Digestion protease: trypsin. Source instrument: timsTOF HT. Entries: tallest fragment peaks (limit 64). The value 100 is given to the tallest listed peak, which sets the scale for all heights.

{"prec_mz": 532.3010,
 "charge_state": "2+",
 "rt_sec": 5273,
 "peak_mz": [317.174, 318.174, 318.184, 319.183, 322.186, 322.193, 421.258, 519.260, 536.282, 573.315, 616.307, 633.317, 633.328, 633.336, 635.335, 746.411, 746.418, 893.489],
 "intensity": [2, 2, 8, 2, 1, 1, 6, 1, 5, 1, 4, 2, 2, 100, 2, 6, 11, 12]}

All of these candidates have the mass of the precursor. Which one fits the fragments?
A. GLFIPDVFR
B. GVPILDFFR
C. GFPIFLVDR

GLFIPDVFR (A). Matched b and y ions: 8 for A, 1 for B and 0 for C.

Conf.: almost certain
Assigned peaks:
ion	m/z
y5	633.336
y7	893.489
y6	746.418
b3	318.184
y3	421.258
y4	536.282
y5-NH3	616.307
y5^2	317.174
y2	322.186
y4-NH3	519.260